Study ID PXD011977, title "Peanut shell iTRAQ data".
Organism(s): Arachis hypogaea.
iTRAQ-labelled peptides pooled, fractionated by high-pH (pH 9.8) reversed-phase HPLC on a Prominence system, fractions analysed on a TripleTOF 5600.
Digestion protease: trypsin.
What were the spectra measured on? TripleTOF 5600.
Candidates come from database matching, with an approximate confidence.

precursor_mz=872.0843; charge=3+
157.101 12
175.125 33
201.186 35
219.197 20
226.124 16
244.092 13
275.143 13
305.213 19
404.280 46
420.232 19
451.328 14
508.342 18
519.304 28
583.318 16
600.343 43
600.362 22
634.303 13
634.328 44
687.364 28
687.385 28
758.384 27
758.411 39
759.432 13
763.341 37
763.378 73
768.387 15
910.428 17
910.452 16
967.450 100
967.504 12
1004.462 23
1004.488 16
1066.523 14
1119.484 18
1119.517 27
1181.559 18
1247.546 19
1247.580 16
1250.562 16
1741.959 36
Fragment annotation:
ion	m/z
y5	600.343
y6 +S	687.385
y7 +A	758.411
y9 +MD	1004.488
y10 +D	1119.517
y11 +Q	1247.580
b1 +(+304.21)-V	404.280
b2 +D	519.304
b3 +D	634.328
b4 +E	763.378
b5 +F	910.452
b6 +G	967.450
b7 +V	1066.523
b8 +D	1181.559
y5-NH3	583.318
b9-H2O	1250.562
internal QD	244.092
intact tag	305.213
Top hit: (+304.21)-VDDEFGVDSVQDMDASPQTVR
Confidence in the match: 99%
Modified residues: an iTRAQ 8-plex tag on the N-terminus
Molecular formula: C102[13C]7H172N29[15N]O42S
Calculated mass: 2613.2171 Da
Bonds covered: 14 of 20
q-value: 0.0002
Precursor neutral mass: 2613.231 Da
Residues the ladder does not order: S9-V10, M13-D14, P17-R21